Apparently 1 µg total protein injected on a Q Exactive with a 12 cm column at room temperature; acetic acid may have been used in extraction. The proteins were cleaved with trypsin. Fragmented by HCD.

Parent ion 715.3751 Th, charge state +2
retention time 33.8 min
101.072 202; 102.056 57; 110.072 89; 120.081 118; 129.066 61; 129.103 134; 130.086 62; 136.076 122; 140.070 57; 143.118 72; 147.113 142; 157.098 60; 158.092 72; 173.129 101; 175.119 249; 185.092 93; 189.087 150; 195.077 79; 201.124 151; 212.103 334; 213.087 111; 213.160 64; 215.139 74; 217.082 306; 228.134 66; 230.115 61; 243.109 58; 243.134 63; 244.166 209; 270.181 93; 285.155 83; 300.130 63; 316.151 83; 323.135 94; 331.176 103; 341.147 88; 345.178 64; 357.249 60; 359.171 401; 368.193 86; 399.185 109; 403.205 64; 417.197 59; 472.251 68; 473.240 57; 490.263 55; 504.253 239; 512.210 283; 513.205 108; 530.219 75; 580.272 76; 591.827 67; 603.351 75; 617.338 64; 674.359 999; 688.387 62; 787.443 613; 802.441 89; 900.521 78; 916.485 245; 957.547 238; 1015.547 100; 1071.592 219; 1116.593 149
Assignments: y1 +R = 175.119, y4 +NGG = 403.205, y5 +T = 504.253, y6 +I = 617.338, y7 +G = 674.359, y8 +I = 787.443, y9 +L = 900.521, y10 +G = 957.547, y11 +N = 1071.592, b5 = 530.219, y1-NH3 = 158.092, b2-H2O = 213.087, b3-H2O = 341.147, b5-H2O = 512.210, a1 = 102.056, int NGL = 285.155, int QNG = 300.130, imm. Q = 101.072
Matches:
1. ETQNGLIGITNGGR (confidence 0.99)
Modifications: none
Monoisotopic mass: 1428.7321 Da
Bond coverage: 9 of 13
Order not fixed by the main ion series: E1-Q3, N11-G13